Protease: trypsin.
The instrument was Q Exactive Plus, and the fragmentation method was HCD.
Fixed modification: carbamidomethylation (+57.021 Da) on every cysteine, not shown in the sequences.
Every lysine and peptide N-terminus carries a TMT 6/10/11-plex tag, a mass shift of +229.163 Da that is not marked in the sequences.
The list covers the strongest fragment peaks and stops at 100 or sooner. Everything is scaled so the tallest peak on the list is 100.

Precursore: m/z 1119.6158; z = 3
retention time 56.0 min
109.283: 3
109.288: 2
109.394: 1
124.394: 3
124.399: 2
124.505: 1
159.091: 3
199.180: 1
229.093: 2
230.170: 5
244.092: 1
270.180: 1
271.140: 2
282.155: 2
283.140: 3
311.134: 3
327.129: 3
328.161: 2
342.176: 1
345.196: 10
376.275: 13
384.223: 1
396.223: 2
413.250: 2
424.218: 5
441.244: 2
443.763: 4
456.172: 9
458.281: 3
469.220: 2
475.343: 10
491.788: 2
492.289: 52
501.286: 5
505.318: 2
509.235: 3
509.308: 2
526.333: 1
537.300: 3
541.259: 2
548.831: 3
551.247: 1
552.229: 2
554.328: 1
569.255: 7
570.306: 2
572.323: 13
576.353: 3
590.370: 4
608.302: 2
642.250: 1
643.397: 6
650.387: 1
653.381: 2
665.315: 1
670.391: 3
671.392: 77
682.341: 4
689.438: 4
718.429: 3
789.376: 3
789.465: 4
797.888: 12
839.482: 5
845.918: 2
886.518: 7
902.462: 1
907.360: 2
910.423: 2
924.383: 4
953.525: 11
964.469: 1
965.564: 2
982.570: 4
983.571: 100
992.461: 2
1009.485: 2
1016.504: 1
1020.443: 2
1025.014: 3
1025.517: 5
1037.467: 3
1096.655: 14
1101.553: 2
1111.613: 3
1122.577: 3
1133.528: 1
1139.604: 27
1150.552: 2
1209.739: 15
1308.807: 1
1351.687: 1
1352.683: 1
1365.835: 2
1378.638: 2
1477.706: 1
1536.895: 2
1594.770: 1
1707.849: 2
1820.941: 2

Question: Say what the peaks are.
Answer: 983.571 (y7), 671.392 (b5), 492.289 (y7(2+)), 1139.604 (b9), 1209.739 (y9), 1096.655 (y8), 572.323 (b4), 376.275 (y1), 953.525 (b8), 345.196 (b1), 475.343 (y2), 456.172 (int(PDNE)), 569.255 (int(PDNEL)), 886.518 (y6), 643.397 (a5), 839.482 (b7), 501.286 (b3), 230.170 (cleaved tag), 682.341 (int(PDNELI)), 590.370 (y3), 789.465 (y5), 443.763 (y6(2+)), 283.140 (int(PAN)), 718.429 (y4), 159.091 (immonium W), 1122.577 (b9-17), 327.129 (int(PDN)), 509.235 (int(PPAQD)), 1111.613 (a9), 548.831 (y8(2+)), 1536.895 (y13), 608.302 (int(PPAQDV)), 328.161 (int(GNGV)), 653.381 (b5-18), 1365.835 (y11), 965.564 (y7-18), 1820.941 (b15), 229.093 (int(GNG)), 271.140 (int(NGV)), 1707.849 (b14), 469.220 (int(PANW)), 1594.770 (b13), 1308.807 (y10), 1352.683 (b11 M+1), 1351.687 (b11), 270.180 (int(VAV)), 342.176 (int(IGNG)), 244.092 (int(NE)), 384.223 (int(NGVI))

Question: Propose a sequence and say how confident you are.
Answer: N(deam)GVAVPANWPDNELIGNGVIIPPAQDVK
Reliability: 99%

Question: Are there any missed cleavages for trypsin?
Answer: Missed cleavages: none.